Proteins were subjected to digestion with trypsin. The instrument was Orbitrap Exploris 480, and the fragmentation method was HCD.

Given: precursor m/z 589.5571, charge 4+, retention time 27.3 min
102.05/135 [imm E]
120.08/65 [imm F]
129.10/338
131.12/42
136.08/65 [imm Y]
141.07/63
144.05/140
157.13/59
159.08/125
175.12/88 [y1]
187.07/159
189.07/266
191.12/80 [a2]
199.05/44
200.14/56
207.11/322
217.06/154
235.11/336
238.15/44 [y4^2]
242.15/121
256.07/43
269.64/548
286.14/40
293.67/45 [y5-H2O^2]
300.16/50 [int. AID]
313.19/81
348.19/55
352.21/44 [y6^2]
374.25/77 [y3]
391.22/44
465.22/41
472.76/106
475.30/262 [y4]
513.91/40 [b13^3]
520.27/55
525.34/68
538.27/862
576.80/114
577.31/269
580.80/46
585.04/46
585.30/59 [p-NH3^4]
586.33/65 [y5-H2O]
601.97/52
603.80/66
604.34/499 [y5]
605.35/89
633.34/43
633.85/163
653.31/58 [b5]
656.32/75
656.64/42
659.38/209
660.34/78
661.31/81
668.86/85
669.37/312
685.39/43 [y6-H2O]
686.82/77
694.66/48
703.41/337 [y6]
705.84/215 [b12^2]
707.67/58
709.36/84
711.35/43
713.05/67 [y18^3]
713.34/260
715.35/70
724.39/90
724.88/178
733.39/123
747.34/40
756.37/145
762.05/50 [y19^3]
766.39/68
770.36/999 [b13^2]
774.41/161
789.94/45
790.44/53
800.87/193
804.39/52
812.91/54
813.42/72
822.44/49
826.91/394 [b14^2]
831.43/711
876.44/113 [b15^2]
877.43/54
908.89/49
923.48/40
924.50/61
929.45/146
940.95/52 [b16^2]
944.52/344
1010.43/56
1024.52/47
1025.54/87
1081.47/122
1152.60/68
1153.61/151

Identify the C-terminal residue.
R, arginine.

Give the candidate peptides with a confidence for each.
- AFDYRAIDRSSQEIVETAKR: 0.99
Further peaks fit a co-eluting peptide: SFLGDAGSVAVR [z=2] - b2 235.11, b3 348.19, y7 659.38, y8 774.41, y9 831.43, y10 944.52